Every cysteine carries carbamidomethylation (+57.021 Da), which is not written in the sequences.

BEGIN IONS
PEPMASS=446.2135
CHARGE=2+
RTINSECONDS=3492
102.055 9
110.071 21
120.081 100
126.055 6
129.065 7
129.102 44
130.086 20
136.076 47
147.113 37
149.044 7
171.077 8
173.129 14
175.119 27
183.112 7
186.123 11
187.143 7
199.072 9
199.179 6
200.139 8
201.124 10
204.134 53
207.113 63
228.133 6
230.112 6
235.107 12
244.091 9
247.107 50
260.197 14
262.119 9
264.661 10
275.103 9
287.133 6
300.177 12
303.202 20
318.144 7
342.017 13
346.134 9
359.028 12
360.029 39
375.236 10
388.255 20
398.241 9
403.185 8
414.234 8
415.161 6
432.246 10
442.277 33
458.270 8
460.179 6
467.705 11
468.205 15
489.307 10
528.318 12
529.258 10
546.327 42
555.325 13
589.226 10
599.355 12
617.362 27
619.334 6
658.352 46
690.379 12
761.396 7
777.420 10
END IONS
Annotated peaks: 147.113 y1 +K | 204.134 y2 +G | 303.202 y3 +V | 432.246 y4 +E | 199.072 b2 +[Gln->pyro-Glu]-QS | 346.134 b3 +F | 460.179 b4 +N | 589.226 b5 +E | 129.102 y1-H2O | 130.086 y1-NH3 | 186.123 y2-H2O | 414.234 y4-H2O | 529.258 y5-NH3 | 171.077 a2 | 318.144 a3 | 102.055 E immonium | 120.081 F immonium
Best candidate: [Gln->pyro-Glu]-QSFNEVGK
Certainty: very strong
Mods: cyclisation to pyroglutamate on the N-terminus | Molecular formula: C39H58N10O14 | Calculated mass: 890.4134 Da | Intensity explained: 33% | Bonds covered: 6 of 7 | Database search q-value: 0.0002 | From protein: Ras-related protein R-Ras (Rras, P10833) | Taxon: Mus musculus | Stretches of unproven order: Q1-S2

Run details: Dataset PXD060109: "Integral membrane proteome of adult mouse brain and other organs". Origin (species): Mus musculus. Label-free quantitative proteomics of integral membrane fractions from brain and other organs of adult wild-type mice, used to compare the abundance of calcium transport systems (PMCA, NCX, SERCA) across tissues. There is one run per tissue. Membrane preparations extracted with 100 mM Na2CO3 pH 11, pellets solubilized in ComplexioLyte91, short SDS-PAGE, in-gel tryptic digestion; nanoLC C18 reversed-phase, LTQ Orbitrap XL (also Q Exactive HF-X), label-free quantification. Recorded for this sample: genotype: wild type; material: lung; extract: integral membrane fraction (carbonate-extracted); time: adult. Proteins were digested with trypsin.